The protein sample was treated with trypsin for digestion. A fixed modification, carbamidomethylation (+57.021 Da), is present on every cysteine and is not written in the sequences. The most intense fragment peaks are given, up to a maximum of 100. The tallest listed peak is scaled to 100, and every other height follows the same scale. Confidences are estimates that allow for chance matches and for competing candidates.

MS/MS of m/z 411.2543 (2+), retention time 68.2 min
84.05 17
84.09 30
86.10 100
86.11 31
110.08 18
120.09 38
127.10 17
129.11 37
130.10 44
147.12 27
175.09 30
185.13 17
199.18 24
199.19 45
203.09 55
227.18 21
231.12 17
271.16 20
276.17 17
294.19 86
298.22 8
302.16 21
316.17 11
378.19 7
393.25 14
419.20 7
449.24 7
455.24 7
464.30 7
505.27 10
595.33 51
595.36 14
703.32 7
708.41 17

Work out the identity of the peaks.
  199.18 a2
  227.18 b2
  276.17 y2-H2O
  294.19 y2
  298.22 b3
  302.16 int AMV
  316.17 int LAM
  378.19 int MVF
  393.25 y3
  595.33 y5
  708.41 y6

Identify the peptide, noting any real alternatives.
LLAMVFK [near certain, 99%]